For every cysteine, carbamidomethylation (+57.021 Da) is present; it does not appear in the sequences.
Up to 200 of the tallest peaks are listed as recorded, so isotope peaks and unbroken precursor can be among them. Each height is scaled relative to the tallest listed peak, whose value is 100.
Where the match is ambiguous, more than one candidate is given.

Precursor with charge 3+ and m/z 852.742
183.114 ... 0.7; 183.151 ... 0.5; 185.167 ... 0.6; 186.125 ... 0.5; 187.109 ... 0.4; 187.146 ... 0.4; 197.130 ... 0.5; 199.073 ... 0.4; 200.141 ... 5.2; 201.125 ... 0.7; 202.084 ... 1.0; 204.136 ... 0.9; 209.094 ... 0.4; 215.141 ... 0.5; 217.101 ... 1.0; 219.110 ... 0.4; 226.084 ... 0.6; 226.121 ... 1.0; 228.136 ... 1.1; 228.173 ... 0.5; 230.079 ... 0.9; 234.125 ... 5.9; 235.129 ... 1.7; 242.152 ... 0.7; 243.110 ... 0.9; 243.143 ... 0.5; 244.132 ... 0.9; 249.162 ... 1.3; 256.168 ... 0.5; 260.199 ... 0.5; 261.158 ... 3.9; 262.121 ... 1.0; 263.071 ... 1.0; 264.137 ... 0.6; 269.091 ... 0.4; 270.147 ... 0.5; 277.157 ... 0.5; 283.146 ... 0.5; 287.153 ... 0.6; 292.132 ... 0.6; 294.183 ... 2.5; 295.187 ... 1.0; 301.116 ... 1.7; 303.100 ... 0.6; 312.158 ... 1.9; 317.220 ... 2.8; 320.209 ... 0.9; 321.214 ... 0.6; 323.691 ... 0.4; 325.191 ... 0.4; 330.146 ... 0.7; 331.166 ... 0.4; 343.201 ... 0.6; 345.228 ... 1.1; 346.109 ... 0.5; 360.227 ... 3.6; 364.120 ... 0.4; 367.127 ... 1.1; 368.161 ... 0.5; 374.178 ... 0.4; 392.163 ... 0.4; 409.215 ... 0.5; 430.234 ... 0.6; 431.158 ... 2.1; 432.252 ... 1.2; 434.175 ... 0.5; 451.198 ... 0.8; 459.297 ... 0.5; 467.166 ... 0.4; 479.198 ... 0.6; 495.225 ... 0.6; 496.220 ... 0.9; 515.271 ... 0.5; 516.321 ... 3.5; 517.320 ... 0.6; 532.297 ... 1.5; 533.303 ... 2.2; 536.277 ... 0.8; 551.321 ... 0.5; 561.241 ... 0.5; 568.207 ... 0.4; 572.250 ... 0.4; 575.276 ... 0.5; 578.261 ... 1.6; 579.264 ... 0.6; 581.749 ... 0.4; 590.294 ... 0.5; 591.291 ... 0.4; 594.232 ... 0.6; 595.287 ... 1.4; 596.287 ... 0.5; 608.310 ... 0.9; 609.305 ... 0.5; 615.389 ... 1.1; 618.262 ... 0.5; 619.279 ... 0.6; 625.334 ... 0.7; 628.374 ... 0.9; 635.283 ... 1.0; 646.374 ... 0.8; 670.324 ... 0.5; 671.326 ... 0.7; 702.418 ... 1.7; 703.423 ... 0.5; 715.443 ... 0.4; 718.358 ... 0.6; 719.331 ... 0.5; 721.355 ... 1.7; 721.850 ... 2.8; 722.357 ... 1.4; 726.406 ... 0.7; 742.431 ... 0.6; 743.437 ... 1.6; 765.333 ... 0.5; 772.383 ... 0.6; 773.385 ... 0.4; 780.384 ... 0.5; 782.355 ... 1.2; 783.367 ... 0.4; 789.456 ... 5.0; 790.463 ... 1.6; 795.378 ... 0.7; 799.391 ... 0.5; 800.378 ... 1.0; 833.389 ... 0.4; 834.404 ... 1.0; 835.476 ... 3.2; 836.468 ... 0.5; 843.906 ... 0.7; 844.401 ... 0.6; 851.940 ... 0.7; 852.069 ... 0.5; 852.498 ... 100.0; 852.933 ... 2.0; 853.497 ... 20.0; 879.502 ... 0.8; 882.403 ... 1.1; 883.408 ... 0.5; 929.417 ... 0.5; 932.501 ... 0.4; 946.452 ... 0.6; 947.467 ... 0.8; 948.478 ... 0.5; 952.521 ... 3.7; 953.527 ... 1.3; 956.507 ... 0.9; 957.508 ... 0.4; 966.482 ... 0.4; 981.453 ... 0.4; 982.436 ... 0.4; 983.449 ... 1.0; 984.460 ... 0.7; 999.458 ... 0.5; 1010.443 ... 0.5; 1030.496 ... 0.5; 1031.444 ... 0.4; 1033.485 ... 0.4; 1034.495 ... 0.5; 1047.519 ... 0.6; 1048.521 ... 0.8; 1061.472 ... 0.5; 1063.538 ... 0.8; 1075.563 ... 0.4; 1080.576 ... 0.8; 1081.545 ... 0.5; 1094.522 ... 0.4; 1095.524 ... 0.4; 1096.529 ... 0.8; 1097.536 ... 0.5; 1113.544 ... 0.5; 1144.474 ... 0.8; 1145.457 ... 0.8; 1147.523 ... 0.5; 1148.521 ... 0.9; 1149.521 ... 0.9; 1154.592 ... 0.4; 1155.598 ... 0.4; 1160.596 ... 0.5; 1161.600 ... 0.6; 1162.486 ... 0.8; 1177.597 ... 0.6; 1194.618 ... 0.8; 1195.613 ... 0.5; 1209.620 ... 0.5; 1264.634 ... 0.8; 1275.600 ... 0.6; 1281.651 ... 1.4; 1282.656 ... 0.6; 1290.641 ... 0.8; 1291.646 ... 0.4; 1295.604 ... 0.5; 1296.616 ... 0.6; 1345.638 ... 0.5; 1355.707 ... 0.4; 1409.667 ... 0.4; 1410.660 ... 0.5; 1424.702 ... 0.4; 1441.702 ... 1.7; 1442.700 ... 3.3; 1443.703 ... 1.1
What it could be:
1. NID(-h2o)GNVGFM(ox)DTLSNQYSSVGVVNK 85%
Elemental formula: C109H170N30O39S | Theoretical neutral mass: 2555.1962 Da | Intensity explained: 18% | Bonds covered: 15 of 23 | Observed mass: 2555.204 Da | Order not shown by the fragments: N1-I2, D3-N5, G7-T11, N23-K24
Explained peaks: 200.141 (a2) | 228.136 (b2) | 244.132 (y2-17) | 256.168 (internal VGV) | 261.158 (y2) | 269.091 (internal D(-h2o)GN) | 330.146 (internal SNQ) | 331.166 (internal SSVG) | 343.201 (y3-17) | 346.109 (internal M(ox)DT-18) | 360.227 (y3) | 364.120 (internal M(ox)DT) | 368.161 (internal D(-h2o)GNV) | 459.297 (y4) | 467.166 (internal GFM(ox)D) | 479.198 (b5-17) | 496.220 (b5) | 516.321 (y5) | 517.320 (y5 13C) | 578.261 (b6-17) | 579.264 (b6-17 13C) | 595.287 (b6) | 596.287 (b6 13C) | 615.389 (y6) | 635.283 (b7-17) | 702.418 (y7) | 703.423 (y7 13C) | 782.355 (b8-17) | 789.456 (y8) | 790.463 (y8 13C) | 952.521 (y9) | 953.527 (y9 13C) | 1063.538 (y10-17) | 1080.576 (y10) | 1144.474 (b11-18) | 1145.457 (b11-17) | 1162.486 (b11) | 1177.597 (y11-17) | 1194.618 (y11) | 1195.613 (y11 13C) | 1264.634 (y12-17) | 1281.651 (y12) | 1282.656 (y12 13C)

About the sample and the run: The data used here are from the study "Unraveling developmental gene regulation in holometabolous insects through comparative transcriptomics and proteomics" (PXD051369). The biological material was derived from Bombyx mori. Sample details: material: whole animal; time: egg, freshly laid (white); stage: egg. Digestion was done with trypsin. How were the spectra acquired? On Orbitrap Exploris 480, using HCD.